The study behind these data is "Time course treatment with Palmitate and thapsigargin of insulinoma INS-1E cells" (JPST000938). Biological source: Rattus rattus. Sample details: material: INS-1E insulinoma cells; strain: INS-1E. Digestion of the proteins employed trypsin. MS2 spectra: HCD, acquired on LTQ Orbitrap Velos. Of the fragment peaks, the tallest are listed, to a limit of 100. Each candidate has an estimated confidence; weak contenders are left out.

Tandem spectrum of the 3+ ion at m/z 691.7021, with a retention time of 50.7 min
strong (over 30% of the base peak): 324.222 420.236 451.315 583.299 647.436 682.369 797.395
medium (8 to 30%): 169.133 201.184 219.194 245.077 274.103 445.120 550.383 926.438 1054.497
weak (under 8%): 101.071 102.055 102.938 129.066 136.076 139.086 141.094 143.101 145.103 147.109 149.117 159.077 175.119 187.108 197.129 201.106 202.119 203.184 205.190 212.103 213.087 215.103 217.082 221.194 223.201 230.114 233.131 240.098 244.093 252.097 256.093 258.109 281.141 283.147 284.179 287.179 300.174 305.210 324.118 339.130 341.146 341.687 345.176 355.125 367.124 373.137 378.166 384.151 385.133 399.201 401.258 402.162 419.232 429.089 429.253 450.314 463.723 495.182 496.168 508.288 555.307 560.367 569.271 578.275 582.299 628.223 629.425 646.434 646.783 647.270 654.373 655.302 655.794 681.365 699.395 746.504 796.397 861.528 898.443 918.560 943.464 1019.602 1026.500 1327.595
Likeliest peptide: (itraq8)-DYVDEQTGDVPVK(itraq8) (confident)
Modified residues: an iTRAQ 8-plex tag on the N-terminus and an iTRAQ 8-plex tag on K13 | Chemical formula: C77[13C]14H145N21[15N]2O31 | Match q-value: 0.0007 | Observed mass: 2072.084 Da | Order taken from the database: none
Assigned peaks: 647.436 y3; 451.315 y1; 797.395 b4; 682.369 b3; 583.299 b2; 420.236 b1; 324.222 y3 2+; 926.438 b5; 550.383 y2; 169.133 internal VP-CO; 274.103 internal TGD; 1054.497 b6; 245.077 internal DE; 654.373 a3; 197.129 internal VP; 555.307 a2; 102.055 imm(E); 305.210 cleaved tag; 746.504 y4; 240.098 internal EQ-H2O; 1327.595 b9; 373.137 internal DEQ; 159.077 internal TG; 898.443 a5; 918.560 y6; 217.082 internal DE-CO; 101.071 imm(Q); 187.108 internal VD-CO; 215.103 internal VD; 212.103 internal QT-H2O; 355.125 internal DEQ-H2O; 1026.500 a6; 402.162 internal QTGD; 202.119 internal QT-CO; 258.109 internal EQ; 861.528 y5; 136.076 imm(Y); 629.425 y3-H2O; 256.093 internal TGD-H2O; 230.114 internal QT; 1019.602 y7; 378.166 internal YVD